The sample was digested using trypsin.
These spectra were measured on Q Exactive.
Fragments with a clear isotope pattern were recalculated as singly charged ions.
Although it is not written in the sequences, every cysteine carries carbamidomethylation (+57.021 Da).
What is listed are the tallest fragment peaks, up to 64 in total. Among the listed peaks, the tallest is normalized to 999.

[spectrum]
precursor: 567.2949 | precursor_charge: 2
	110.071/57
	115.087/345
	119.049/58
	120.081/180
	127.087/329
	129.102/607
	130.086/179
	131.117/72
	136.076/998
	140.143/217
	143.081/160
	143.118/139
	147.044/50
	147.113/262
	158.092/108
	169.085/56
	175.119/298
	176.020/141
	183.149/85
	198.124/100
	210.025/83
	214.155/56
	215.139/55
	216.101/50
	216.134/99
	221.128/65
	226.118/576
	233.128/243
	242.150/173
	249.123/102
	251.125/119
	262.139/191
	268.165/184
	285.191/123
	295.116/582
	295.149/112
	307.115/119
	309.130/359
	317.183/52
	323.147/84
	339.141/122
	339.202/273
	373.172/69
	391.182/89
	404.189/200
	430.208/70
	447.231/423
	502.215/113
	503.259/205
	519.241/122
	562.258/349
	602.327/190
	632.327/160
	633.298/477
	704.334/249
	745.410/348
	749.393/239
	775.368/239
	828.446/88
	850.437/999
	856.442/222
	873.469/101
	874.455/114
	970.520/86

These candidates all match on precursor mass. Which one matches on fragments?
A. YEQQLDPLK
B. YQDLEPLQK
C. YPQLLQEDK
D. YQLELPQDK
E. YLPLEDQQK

C - YPQLLQEDK. Matched fragment ions of the b and y series: 2 for A, 2 for B, 8 for C, 3 for D and 2 for E.

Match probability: 99%
Fragment matches: 129.102 (y1-H2O), 130.086 (y1-NH3), 136.076 (imm(Y)), 147.113 (y1), 233.128 (a2), 262.139 (y2), 339.202 (internal-PQL), 373.172 (y3-H2O), 391.182 (y3), 502.215 (y4-NH3), 519.241 (y4), 632.327 (y5), 745.410 (y6), 856.442 (y7-NH3), 873.469 (y7), 970.520 (y8)